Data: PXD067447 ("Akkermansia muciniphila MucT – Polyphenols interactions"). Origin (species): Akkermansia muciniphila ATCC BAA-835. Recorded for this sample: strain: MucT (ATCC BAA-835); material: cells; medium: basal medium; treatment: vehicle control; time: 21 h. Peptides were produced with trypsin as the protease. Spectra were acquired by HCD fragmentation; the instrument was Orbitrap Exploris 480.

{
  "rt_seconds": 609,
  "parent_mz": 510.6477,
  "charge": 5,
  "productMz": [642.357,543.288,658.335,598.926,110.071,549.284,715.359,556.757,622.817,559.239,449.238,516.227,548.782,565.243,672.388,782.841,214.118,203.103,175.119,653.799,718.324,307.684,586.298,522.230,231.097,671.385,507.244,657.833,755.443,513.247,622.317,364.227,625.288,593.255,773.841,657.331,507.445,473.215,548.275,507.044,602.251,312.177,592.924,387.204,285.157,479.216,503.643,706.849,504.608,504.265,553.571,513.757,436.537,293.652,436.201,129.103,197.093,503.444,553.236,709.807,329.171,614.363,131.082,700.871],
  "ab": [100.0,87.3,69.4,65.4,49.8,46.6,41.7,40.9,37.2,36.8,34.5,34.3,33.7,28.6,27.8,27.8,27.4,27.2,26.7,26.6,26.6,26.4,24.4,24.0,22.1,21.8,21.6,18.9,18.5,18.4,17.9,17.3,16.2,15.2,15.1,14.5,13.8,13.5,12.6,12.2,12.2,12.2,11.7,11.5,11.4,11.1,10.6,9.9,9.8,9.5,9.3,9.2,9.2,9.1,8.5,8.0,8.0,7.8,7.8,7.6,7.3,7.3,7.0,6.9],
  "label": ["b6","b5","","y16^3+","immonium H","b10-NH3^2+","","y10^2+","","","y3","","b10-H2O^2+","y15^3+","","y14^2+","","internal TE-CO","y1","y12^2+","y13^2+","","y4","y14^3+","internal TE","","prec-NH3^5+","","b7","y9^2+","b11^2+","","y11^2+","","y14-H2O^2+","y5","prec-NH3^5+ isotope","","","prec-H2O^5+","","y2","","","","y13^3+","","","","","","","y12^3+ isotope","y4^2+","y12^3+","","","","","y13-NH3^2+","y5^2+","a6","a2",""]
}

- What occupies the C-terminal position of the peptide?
  Arginine [R].

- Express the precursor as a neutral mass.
  By the relation M = (m/z − 1.00728) × 5, M is 2548.202 Da.

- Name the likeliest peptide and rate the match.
  * GTRIDVLTEEEGHSGSSHAHHHR (0.99)

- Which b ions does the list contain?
  b5, b6, b7 and b11.